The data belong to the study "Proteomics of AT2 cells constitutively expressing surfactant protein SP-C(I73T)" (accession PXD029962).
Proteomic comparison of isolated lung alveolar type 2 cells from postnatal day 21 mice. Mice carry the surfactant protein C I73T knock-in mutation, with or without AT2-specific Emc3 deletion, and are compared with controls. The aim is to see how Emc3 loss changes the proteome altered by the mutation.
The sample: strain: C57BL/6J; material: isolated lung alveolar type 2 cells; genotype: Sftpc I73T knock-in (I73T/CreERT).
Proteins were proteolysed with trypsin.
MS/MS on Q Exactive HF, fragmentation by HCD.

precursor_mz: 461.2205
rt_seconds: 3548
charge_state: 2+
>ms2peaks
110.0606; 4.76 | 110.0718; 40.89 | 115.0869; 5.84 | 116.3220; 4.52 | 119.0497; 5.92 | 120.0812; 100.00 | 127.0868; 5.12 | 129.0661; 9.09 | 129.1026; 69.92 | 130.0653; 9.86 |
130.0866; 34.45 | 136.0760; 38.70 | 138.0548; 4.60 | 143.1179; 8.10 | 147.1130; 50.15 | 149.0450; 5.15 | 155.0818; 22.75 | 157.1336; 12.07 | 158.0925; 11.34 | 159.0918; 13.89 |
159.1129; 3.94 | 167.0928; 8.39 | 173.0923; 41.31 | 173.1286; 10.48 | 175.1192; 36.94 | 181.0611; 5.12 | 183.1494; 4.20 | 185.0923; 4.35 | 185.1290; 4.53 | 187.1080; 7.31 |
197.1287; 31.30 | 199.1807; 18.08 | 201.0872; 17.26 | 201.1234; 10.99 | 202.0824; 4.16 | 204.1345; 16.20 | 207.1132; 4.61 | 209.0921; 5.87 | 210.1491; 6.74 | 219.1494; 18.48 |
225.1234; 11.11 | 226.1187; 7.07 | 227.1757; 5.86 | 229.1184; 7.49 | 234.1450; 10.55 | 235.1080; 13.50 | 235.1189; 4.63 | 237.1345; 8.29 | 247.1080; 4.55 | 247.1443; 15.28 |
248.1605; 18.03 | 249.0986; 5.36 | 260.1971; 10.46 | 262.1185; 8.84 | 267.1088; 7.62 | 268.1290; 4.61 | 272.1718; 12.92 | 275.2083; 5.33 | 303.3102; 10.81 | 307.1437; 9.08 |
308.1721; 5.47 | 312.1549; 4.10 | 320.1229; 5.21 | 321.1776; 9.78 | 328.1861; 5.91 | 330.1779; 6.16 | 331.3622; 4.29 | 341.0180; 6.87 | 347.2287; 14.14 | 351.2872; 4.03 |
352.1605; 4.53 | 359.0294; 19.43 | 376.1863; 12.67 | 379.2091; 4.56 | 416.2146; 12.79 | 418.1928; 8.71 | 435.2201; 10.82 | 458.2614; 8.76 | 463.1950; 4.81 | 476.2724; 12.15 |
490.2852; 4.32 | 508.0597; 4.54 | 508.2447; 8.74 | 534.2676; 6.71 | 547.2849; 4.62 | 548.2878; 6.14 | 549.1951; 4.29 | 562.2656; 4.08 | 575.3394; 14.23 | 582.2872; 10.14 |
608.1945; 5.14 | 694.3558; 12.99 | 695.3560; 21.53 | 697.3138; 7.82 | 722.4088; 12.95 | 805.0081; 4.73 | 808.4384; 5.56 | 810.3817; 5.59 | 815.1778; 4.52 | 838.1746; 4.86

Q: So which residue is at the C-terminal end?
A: K (lysine).

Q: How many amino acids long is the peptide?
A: Residues: 8.

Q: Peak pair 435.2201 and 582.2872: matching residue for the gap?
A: Gap 147.0671: phenylalanine (F), residue mass 147.0684.

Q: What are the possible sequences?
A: [Gln->pyro-Glu]-QLDFNSSK
How sure: confident, 99%

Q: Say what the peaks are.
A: 120.08 -> imm(F); 129.10 -> y1-18; 130.09 -> y1-17; 147.11 -> y1; 197.13 -> a2; 207.11 -> b2-18; 225.12 -> b2; 234.15 -> y2; 312.15 -> a3; 321.18 -> y3; 376.19 -> internal LDF; 418.19 -> y4-17; 435.22 -> y4; 582.29 -> y5; 697.31 -> y6

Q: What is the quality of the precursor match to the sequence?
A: +2.7 ppm, based on a calculated m/z of 461.2193.

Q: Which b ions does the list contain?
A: b2.

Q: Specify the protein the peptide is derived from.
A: Coatomer subunit alpha (Copa, Q8CIE6), residues 343 to 350.

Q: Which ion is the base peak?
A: m/z 120.0812, ion imm(F), the immonium ion of phenylalanine.